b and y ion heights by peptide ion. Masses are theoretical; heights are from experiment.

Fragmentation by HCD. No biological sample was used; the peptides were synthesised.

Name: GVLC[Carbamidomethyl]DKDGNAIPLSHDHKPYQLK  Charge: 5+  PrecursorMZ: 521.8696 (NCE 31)
147.113	40	y1
157.097	130	b2
260.197	40	y2
270.181	30	b3
324.689	20	y5^2+
388.255	20	y3
457.266	60	y7^2+
488.265	170	y12^3+
626.825	130	y10^2+
648.372	180	y5
683.367	70	y11^2+
726.043	10	y19^3+
731.894	999	y12^2+
776.466	30	y6
779.387	20	y20^3+
788.436	10	y13^2+
845.382	10	b8
913.525	60	y7
959.425	20	b9
1028.552	20	y8
1030.462	10	b10
1252.643	10	y10

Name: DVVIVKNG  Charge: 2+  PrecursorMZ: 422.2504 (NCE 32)
190.082	120	y2
215.103	999	b2
314.171	200	b3
318.177	839	y3
417.246	589	y4
530.330	330	y5
629.398	250	y6

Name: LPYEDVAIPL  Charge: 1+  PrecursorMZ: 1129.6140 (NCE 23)
503.250	10	b4
618.277	20	b5
717.345	70	b6
788.383	420	b7
901.467	999	b8

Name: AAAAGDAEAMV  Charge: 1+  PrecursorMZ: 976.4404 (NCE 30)
143.081	160	b2
214.119	500	b3
249.127	120	y2
285.156	410	b4
342.177	170	b5
457.204	689	b6
528.241	450	b7
657.284	999	b8
728.321	669	b9
859.361	200	b10

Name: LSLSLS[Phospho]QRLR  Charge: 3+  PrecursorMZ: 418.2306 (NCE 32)
175.119	549	y1
201.123	999	b2
222.656	20	y3^2+
286.685	320	y4^2+
288.203	140	y2
370.184	20	y5^2+
401.239	40	b4
470.242	50	y7^2+
570.300	90	y9^2+
572.363	80	y4
739.361	60	y5
939.477	30	y7

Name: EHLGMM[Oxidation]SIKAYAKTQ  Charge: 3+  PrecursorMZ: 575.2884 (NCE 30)
147.076	566	y1
248.124	518	y2
267.109	999	b2
358.149	36	b6^2+
376.219	120	y3
380.193	421	b3
405.229	217	y7^2+
447.256	144	y4
505.287	24	y9^2+
557.773	72	b10^2+
568.255	60	b5
578.805	96	y10^2+
610.320	217	y5
644.325	72	y11^2+
672.836	795	y12^2+
674.823	36	b12^2+
681.357	373	y6
715.290	48	b6
729.378	831	y13^2+
738.871	84	b13^2+
789.394	60	b14^2+
802.322	84	b7
809.452	289	y7
915.406	36	b8
1009.568	36	y9

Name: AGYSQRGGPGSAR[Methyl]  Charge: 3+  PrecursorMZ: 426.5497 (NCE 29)
129.066	60	b2
189.135	40	y1
251.143	40	y5^2+
347.204	10	y3
386.215	60	y8^2+
404.225	50	y4
450.244	200	y9^2+
493.760	999	y10^2+
501.278	50	y5
558.299	20	y6
575.292	460	y11^2+
603.802	729	y12^2+
615.321	50	y7
777.364	20	b8

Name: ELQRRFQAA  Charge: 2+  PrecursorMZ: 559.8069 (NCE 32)
161.092	265	y2
243.134	94	b2
289.151	47	y3
342.201	172	b5^2+
374.714	31	y6^2+
415.735	140	b6^2+
438.744	78	y7^2+
479.764	234	b7^2+
495.286	999	y8^2+
515.283	265	b8^2+
527.294	78	b4
592.320	156	y5
683.395	47	b5